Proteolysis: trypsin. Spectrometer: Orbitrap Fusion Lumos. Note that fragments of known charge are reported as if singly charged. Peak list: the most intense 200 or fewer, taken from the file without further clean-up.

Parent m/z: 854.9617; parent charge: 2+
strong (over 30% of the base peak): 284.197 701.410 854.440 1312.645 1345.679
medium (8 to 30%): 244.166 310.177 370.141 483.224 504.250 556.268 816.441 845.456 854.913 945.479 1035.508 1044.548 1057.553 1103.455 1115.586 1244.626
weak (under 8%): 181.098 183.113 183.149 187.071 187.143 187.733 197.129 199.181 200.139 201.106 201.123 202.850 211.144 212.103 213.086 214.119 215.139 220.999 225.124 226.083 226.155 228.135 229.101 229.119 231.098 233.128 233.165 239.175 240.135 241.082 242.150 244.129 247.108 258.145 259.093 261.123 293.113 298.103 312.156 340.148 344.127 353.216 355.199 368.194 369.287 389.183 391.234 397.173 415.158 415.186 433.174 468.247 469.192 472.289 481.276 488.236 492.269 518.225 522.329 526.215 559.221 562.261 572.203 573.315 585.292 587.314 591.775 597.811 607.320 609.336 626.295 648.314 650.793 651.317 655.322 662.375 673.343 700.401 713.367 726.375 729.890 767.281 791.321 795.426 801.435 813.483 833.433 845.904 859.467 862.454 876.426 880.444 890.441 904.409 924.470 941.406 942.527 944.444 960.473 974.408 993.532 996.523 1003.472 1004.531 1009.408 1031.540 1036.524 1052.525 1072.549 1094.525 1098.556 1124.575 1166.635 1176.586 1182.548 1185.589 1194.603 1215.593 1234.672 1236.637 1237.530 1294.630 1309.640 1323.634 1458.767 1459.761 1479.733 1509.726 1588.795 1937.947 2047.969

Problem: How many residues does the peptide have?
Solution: Residues: 15.

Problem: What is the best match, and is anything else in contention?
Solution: {"LGIIPYQEGTDIVYK": 0.99}

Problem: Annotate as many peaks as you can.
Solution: 284.20 b3, 310.18 y2, 389.18 internal-PYQ, 391.23 y3-H2O, 518.23 internal-PYQE, 522.33 y4, 648.31 y11-NH3 2+, 713.37 y12 2+, 795.43 y7, 924.47 y8, 1035.51 y9-NH3, 1052.53 y9, 1215.59 y10, 1294.63 y11-H2O, 1312.65 y11